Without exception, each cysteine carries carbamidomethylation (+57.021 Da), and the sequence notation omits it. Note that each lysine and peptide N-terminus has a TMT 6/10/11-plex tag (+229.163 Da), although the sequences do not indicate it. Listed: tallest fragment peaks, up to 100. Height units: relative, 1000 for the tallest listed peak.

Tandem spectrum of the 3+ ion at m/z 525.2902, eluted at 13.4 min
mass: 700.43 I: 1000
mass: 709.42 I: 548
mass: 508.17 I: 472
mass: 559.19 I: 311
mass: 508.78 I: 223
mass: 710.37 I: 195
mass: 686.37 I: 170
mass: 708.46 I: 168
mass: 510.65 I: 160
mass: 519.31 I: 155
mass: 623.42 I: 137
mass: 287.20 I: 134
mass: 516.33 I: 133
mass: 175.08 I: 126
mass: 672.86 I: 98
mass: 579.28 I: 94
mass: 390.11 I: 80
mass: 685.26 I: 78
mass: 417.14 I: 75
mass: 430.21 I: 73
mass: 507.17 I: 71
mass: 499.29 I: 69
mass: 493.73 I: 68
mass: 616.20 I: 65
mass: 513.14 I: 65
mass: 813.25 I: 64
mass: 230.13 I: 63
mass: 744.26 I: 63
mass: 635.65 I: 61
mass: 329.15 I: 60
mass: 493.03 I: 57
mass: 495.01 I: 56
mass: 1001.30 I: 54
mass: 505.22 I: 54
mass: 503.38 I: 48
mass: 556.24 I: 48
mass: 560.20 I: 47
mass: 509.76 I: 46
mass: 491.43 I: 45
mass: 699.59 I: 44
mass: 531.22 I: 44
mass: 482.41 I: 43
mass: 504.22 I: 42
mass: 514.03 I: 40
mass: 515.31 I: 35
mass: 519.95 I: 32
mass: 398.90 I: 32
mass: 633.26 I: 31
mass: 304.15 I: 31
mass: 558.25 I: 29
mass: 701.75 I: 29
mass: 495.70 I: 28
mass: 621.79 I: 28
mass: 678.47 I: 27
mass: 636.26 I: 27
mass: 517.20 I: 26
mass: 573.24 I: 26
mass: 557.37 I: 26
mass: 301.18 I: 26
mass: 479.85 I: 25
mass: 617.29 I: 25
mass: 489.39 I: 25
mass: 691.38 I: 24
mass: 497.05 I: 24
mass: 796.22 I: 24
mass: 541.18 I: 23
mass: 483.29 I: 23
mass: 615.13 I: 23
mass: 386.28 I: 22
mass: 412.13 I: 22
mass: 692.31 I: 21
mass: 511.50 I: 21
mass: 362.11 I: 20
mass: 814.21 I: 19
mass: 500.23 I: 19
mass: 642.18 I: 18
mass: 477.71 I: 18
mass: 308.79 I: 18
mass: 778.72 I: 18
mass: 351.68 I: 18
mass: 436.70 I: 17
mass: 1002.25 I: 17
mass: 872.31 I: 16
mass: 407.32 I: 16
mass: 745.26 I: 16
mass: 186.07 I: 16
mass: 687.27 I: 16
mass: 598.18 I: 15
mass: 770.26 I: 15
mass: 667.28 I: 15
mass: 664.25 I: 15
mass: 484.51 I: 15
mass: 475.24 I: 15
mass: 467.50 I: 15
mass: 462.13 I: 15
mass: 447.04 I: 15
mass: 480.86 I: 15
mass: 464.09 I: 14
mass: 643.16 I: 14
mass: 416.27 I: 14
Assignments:
mz,ion
175.08,y1 +R
304.15,y2 +E
417.14,y3 +L
573.24,y4 +R
287.20,y4++
479.85,y7++ +QQE
508.17,y8++ +G
623.42,y10++ +TE
329.15,b1 +V
430.21,b2 +T
559.19,b3 +E
616.20,b4 +G
744.26,b5 +Q
1001.30,b7 +QE
579.28,b8++ +R
700.43,b10++ +LE
541.18,b3-H2O
301.18,a1
531.22,a3
519.31,parent-H2O+++
560.20,b3 isotope
617.29,b4 isotope
745.26,b5 isotope
1002.25,b7 isotope
Peptide: VTEGQQERLER (very high, 99%)
Elemental formula: C62[13C]4H113N20[15N]O23
Precursor mass error: +4.1 ppm
Backbone bonds with an ion: 9 of 10
From protein: Transcription intermediary factor 1-beta (TRIM28, Q13263)
Location: 320-330
Order taken from the database: Q6-E7

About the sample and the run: Material from Homo sapiens was analysed. Sample details: material: cultured cells (cell lysate); medium: RPMI with 10% FBS. Digestion of the proteins employed trypsin. Run on Orbitrap Fusion Lumos, fragmented with CID. The fragment scans are low resolution (about ±0.5 m/z).